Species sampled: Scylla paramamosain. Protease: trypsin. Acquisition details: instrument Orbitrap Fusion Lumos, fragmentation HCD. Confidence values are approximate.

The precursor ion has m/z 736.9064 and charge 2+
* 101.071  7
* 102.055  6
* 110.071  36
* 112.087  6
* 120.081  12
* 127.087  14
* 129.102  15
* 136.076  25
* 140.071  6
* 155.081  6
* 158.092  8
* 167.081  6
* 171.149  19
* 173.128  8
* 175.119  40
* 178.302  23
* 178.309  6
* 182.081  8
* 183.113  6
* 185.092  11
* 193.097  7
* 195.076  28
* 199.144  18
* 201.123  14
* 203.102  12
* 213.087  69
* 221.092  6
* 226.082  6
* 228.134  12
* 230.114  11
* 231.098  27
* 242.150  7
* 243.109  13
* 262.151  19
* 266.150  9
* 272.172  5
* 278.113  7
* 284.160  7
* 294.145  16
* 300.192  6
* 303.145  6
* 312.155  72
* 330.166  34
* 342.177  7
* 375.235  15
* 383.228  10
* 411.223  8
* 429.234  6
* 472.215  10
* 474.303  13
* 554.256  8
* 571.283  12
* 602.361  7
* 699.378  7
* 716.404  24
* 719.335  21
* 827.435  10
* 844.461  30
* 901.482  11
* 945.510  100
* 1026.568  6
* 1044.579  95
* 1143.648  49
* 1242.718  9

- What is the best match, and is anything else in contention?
  ETVVVTQNQVISR (prob. 99%)

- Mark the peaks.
  101.071 = imm. Q; 102.055 = a1; 112.087 = imm. R-17; 158.092 = y1-17; 171.149 = VV-28 internal; 173.128 = TV-28 internal; 175.119 = y1; 183.113 = TV-18 internal; 199.144 = VV internal; 201.123 = TV internal; 203.102 = a2; 213.087 = b2-18; 228.134 = QV internal; 230.114 = TQ internal; 231.098 = b2; 243.109 = QN internal; 262.151 = y2; 300.192 = TVV internal; 312.155 = b3-18; 330.166 = b3; 342.177 = NQV internal; 375.235 = y3; 411.223 = b4-18; 429.234 = b4; 472.215 = TQNQ internal; 474.303 = y4; 602.361 = y5; 699.378 = y6-17; 716.404 = y6; 827.435 = y7-17; 844.461 = y7; 945.510 = y8; 1026.568 = y9-18; 1044.579 = y9; 1143.648 = y10; 1242.718 = y11

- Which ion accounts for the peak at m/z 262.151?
  m/z 262.151 is y2: the last 2 residues (SR), charge 1+.